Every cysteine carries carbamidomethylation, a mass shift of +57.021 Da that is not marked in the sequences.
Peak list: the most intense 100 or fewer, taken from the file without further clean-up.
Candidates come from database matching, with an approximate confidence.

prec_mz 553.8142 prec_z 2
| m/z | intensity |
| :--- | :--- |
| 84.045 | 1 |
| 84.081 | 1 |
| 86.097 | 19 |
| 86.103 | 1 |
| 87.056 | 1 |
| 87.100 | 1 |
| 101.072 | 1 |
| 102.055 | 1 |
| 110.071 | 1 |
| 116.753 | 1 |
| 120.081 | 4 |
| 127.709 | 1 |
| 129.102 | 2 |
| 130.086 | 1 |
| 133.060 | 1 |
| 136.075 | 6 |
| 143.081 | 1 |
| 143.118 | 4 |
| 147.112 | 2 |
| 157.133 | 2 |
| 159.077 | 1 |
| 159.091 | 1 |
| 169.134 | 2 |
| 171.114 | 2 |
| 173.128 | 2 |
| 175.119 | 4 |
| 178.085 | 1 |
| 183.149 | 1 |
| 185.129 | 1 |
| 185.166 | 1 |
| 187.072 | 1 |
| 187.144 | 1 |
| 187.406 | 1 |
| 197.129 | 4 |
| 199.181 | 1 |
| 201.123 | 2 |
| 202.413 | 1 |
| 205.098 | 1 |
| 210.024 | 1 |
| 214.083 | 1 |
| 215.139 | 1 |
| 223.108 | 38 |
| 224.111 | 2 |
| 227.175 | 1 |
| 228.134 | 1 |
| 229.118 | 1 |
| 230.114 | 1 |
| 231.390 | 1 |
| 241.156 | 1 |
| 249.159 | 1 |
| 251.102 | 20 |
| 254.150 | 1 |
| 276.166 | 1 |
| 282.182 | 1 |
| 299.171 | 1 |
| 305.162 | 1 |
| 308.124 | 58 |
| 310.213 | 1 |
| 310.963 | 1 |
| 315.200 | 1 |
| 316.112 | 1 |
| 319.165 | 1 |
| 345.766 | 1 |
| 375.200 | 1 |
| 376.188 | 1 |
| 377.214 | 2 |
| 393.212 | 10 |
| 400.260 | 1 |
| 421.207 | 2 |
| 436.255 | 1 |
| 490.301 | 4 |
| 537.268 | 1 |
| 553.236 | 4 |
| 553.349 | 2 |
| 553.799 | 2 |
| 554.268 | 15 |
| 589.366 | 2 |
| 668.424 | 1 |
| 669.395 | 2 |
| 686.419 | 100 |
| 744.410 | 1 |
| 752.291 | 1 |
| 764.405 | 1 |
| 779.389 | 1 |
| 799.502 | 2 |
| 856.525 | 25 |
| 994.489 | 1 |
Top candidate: SYGLPVITTR
Posterior probability: 0.99
Mods: none
Monoisotopic mass: 1105.6132 Da
Precursor error: +0.6 ppm
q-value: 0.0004
Observed mass: 1105.614 Da
Residues the ladder does not order: S1-Y2
Peak annotations: y1 at 175.119 | y2 at 276.166 | y3 at 377.214 | y4 at 490.301 | y5 at 589.366 | y6 at 686.419 | y7 at 799.502 | y8 at 856.525 | b2 at 251.102 | b3 at 308.124 | b4 at 421.207 | y6-NH3 at 669.395 | a2 at 223.108 | a4 at 393.212 | int(GL-CO) at 143.118 | int(PV-CO) at 169.134 | int(GL) at 171.114 | int(IT-CO) at 187.144 | int(PV) at 197.129 | int(IT) at 215.139 | int(LPV) at 310.213 | imm(L/I) at 86.097 | imm(Y) at 136.075 | imm(L/I) iso1 at 87.100 | a2 iso1 at 224.111

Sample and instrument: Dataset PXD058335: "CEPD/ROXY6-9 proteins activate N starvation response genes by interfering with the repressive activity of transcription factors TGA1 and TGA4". The specimen is from Arabidopsis thaliana. Conditions of this sample: strain: Col-0; material: root; treatment: biotin 150 µM, 1 h; extract: streptavidin pull-down of biotinylated proteins. The sample was digested using trypsin. For these measurements the instrument was Q Exactive HF. The software merged each recognised isotope cluster into one peak at charge 1.